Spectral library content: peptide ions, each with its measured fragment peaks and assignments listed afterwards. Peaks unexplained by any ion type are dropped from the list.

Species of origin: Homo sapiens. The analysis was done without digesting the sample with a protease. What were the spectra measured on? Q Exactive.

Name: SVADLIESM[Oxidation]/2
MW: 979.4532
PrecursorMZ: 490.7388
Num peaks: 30
159.077 4 AD-CO internal
159.113 100 a(2)
166.053 53 y(1)
187.072 4 AD internal
187.108 42 b(2)
189.088 14 y(2)-CH4SO
199.181 4 LI-CO internal
201.125 2 DL-CO internal
227.176 6 LI internal
229.119 6 DL internal
235.075 10 y(2)-H2O
243.134 5 IE internal
253.085 64 y(2)
258.145 7 b(3)
286.141 3 VAD internal
300.155 33 ADL internal
342.204 4 DLI internal
355.163 13 b(4)-H2O
364.118 41 y(3)-H2O
373.171 20 b(4)
382.129 7 y(3)
399.225 3 VADL internal
413.240 12 ADLI internal
458.261 6 a(5)
468.246 16 b(5)-H2O
471.243 2 DLIE internal
477.199 4 y(4)-H2O
486.254 15 b(5)
495.212 5 y(4)
599.337 3 b(6)
Conf.: 0.99

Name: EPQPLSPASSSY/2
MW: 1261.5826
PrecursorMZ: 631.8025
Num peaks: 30
136.076 55 Imm-Y
182.081 100 y(1)
209.093 14 b(2)-H2O
238.118 11 SPA-H2O internal
251.103 15 y(2)-H2O
256.129 16 SPA internal
269.113 66 y(2)
298.177 19 PLS internal
337.151 82 b(3)-H2O
339.204 5 QPL internal
343.161 11 SPAS internal
355.161 7 b(3)
356.145 7 y(3)
425.171 7 y(4)-H2O
434.205 11 b(4)-H2O
436.254 5 PQPL internal
466.270 18 PLSPA internal
547.290 30 b(5)-H2O
553.296 9 PLSPAS internal
565.299 8 b(5)
611.267 27 y(6)
634.320 62 b(6)-H2O
652.333 35 b(6)
802.416 9 b(8)-H2O
820.418 19 b(8)
889.437 15 b(9)-H2O
907.452 8 b(9)
908.441 8 y(9)
976.478 15 b(10)-H2O
994.483 15 b(10)
Conf.: 0.99

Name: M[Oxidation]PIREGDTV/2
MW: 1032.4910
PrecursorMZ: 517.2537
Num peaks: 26
181.097 13 b(2)-CH4SO
201.123 6 y(2)-H2O
217.101 5 a(2)
219.134 19 y(2)
245.096 9 b(2)
294.182 3 b(3)-CH4SO
358.180 5 b(3)
408.189 9 b(7)++
458.199 3 REGD internal
508.246 7 precursor-H2O++
514.282 3 b(4)
643.327 3 b(5)
658.316 3 y(6)-H2O
668.335 9 PIREGD internal
676.326 30 y(6)
700.342 3 b(6)
751.369 54 b(7)-CH4SO
771.397 3 y(7)-H2O
789.411 34 y(7)
798.342 10 b(7)-NH3
815.370 53 b(7)
868.458 5 y(8)-H2O
886.464 100 y(8)
898.408 8 b(8)-H2O
899.401 5 b(8)-NH3
916.419 39 b(8)
Conf.: 0.99

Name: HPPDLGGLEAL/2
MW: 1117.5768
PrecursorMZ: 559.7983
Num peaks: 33
132.102 23 y(1)
143.118 2 LG-CO internal
171.113 1 LG internal
173.093 2 EA-CO internal
201.086 2 EA internal
203.139 23 y(2)
213.087 1 PD internal
215.139 1 LE-CO internal
228.135 1 LGG internal
235.120 5 b(2)
243.134 4 LE internal
300.154 2 b(6)-H2O++
309.156 2 b(6)++
310.140 2 PPD internal
423.222 3 PPDL internal
447.196 2 b(4)
458.729 1 b(9)++
480.248 1 PPDLG internal
537.268 2 PPDLGG internal
599.298 2 b(6)-H2O
617.305 6 b(6)
646.332 1 a(7)
656.316 3 b(7)-H2O
674.325 79 b(7)
759.417 9 a(8)
769.397 8 b(8)-H2O
787.409 79 b(8)
888.458 12 a(9)
898.445 17 b(9)-H2O
916.449 100 b(9)
959.496 7 a(10)
969.475 7 b(10)-H2O
987.489 34 b(10)
Conf.: 0.95
Close rivals: HPDPLGGLEAL: 0.05

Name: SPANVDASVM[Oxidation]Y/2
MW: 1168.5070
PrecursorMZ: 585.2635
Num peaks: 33
136.076 50 Imm-Y
157.098 12 a(2)
169.097 6 PA internal
182.081 50 y(1)
185.092 17 b(2)
228.135 10 a(3)
247.110 10 VM[Oxidation] internal
256.129 10 b(3)
265.118 48 y(2)-CH4SO
283.140 11 PAN internal
311.107 9 y(2)-H2O
329.116 100 y(2)
353.145 7 b(4)-NH3
370.173 14 b(4)
382.209 13 PANV internal
400.182 5 ANVD internal
441.247 9 a(5)
451.226 5 b(5)-H2O
452.213 9 b(5)-NH3
469.243 29 b(5)
497.235 19 PANVD internal
567.241 9 b(6)-NH3
568.277 24 PANVDA internal
637.299 17 b(7)-H2O
638.282 19 b(7)-NH3
655.308 22 b(7)
724.326 69 b(8)-H2O
725.310 30 b(8)-NH3
736.351 9 y(7)-CH4SO
742.336 48 b(8)
823.392 66 b(9)-H2O
841.406 34 b(9)
921.427 7 y(9)-CH4SO
Conf.: 0.99

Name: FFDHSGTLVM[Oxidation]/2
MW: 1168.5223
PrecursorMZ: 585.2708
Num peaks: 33
166.053 100 y(1)
201.123 6 y(2)-CH4SO
225.098 3 HS internal
253.093 2 DH internal
265.122 32 y(2)
267.148 6 a(2)
340.123 1 DHS internal
359.190 1 SGTL internal
378.206 1 y(3)
383.166 2 HSGT internal
400.159 1 FDH internal
410.172 2 b(3)
519.234 7 a(4)
547.229 10 b(4)
559.307 2 y(6)-CH4SO
606.265 2 a(5)
616.247 2 b(5)-H2O
634.262 12 b(5)
673.273 3 b(6)-H2O
691.280 5 b(6)
696.371 2 y(7)-CH4SO
764.341 6 a(7)
774.320 36 b(7)-H2O
792.332 41 b(7)
811.391 3 y(8)-CH4SO
875.389 2 y(8)
877.419 18 a(8)
887.405 57 b(8)-H2O
905.412 64 b(8)
958.466 6 y(9)-CH4SO
976.491 9 a(9)
986.471 12 b(9)-H2O
1004.484 33 b(9)
Conf.: 0.99